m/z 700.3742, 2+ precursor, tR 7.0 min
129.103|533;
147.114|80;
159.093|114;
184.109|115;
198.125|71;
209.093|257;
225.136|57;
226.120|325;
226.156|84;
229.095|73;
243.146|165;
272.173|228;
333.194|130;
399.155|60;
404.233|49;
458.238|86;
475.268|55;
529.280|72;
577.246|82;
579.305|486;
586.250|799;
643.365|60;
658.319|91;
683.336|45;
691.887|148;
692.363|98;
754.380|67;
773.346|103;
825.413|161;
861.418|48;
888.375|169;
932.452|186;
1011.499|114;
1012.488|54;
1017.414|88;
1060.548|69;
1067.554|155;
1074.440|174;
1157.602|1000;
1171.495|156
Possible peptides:
- NKPKAEQEAAWK (confidence 99%)
Molecular formula: C62H98N18O19 | Calculated mass: 1398.7256 Da | Explained intensity: 53% | Bond coverage: 8 of 11 | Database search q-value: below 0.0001 | Neutral mass: 1398.734 Da
Explained peaks: 129.103 y1-H2O, 147.114 y1, 159.093 imm W, 225.136 b2-H2O, 226.120 b2-NH3, 226.156 int KP, 243.146 b2, 333.194 y2, 404.233 y3, 458.238 y4-NH3, 475.268 y4, 579.305 y10^2+, 683.336 int PKAEQE, 861.418 y7, 932.452 y8, 1060.548 y9, 1067.554 b10, 1157.602 y10
Likely also present: GGNPGEDDEAGEPR (2+), giving 229.095 b3, 272.173 y2, 658.319 y6, 773.346 y7, 888.375 y8, 1017.414 y9, 1074.440 y10, 1171.495 y11

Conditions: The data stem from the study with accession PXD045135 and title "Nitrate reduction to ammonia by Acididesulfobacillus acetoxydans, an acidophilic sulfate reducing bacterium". Sample origin: Acididesulfobacillus acetoxydans. The sample: strain: DSM 29876; material: cells; medium: anoxic basal medium with glycerol and yeast extract; time: mid-exponential phase; treatment: sulfate as electron acceptor (20 mM sulfate). Digestion was done with trypsin. Precursors were fragmented using HCD; instrument: Orbitrap Exploris 480.